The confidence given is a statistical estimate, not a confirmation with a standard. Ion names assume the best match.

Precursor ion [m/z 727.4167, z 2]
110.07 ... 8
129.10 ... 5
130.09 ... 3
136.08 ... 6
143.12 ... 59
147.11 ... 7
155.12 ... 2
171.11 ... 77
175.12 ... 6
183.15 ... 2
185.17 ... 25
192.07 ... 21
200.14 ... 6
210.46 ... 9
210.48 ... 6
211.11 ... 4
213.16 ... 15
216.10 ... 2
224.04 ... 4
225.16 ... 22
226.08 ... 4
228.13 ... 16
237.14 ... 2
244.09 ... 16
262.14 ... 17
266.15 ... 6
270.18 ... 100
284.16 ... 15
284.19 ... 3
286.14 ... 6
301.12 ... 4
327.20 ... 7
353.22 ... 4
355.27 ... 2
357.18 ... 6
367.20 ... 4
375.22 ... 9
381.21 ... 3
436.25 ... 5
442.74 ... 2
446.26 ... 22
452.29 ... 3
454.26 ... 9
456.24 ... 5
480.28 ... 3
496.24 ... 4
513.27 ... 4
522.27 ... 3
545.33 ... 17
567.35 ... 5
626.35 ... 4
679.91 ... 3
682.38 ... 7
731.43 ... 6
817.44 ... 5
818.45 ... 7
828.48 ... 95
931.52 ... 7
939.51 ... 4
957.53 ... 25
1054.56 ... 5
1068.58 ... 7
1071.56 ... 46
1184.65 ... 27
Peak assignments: b3 = 270.18 | y8 = 828.48 | b2 = 171.11 | a2 = 143.12 | y10 = 1071.56 | y11 = 1184.65 | int. IV-CO = 185.17 | y9 = 957.53 | y4 = 446.26 | y5 = 545.33 | y2 = 262.14 | int. LN = 228.13 | int. NE = 244.09 | int. IV = 213.16 | int. PSVVA = 454.26 | y3 = 375.22 | int. VLN = 327.20 | y1 = 147.11 | int. LNE = 357.18 | y7 = 731.43 | int. LN-CO = 200.14 | y1-H2O = 129.10 | int. PSVVAL = 567.35 | int. VLNE = 456.24 | y9-H2O = 939.51 | int. NE-H2O = 226.08 | b6 = 626.35 | b5-NH3 = 480.28 | int. VAL = 284.19 | y1-NH3 = 130.09 | int. NE-CO = 216.10
Proposed sequence: GIVLNEPSVVALDK
ID confidence: 99%
Molecular formula: C65H112N16O21
Calculated monoisotopic mass: 1452.8188 Da
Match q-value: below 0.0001
Protein's organism: Bacillus subtilis
Residues the ladder does not order: G1-I2, S8-V9

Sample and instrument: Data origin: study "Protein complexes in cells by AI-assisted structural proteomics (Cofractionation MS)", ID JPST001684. Organism of origin: Bacillus subtilis subsp. subtilis str. 168. Conditions of this sample: strain: 168. The digestion used trypsin. Instrument = Q Exactive.